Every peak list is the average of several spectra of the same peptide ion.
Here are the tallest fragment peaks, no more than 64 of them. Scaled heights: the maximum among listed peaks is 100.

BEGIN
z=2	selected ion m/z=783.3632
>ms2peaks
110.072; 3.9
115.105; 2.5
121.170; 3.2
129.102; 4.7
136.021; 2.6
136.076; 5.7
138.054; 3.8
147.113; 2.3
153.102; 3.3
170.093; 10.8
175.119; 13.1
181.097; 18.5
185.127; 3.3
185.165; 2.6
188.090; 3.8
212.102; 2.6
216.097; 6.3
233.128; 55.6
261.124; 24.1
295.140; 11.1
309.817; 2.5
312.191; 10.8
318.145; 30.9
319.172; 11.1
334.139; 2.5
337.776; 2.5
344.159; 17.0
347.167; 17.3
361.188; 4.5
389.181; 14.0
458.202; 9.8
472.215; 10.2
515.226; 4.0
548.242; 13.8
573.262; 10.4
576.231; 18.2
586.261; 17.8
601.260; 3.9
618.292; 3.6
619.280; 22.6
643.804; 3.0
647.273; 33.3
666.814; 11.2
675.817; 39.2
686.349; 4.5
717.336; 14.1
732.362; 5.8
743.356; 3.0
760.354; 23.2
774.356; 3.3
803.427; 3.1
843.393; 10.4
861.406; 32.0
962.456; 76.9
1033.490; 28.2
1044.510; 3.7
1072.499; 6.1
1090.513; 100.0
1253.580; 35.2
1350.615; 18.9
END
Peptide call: GGTPYGATTIAGGDGS[Formyl]R
Posterior probability: 60%
Lower-ranked matches: GGTPYGATT[Formyl]IAGGDGSR (35%)
These differ only in where the modification sits.
Protein match: NAD(P)H dehydrogenase (quinone) (wrbA, P0A8G6)
Location: 156-172
Species: Escherichia coli
Ion assignments, taking the likeliest candidate:
136.076,Y immonium
175.119,y1
185.127,int(IA)
216.097,b3
233.128,int(PY-CO)
261.124,int(PY)
295.140,b4-H2O
318.145,int(PYG)
347.167,y3
389.181,int(PYGA)
458.202,b5-H2O
515.226,b6-H2O
576.231,y6
586.261,b7-H2O
618.292,y13-H2O++
647.273,y7
666.814,y14-H2O++
675.817,y14++
717.336,y15-H2O++
760.354,y8
774.356,parent-H2O++
843.393,y9-H2O
861.406,y9
962.456,y10
1033.490,y11
1072.499,y12-H2O
1090.513,y12
1253.580,y13
1350.615,y14

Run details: The sample comes from Escherichia coli. Fragmented using HCD.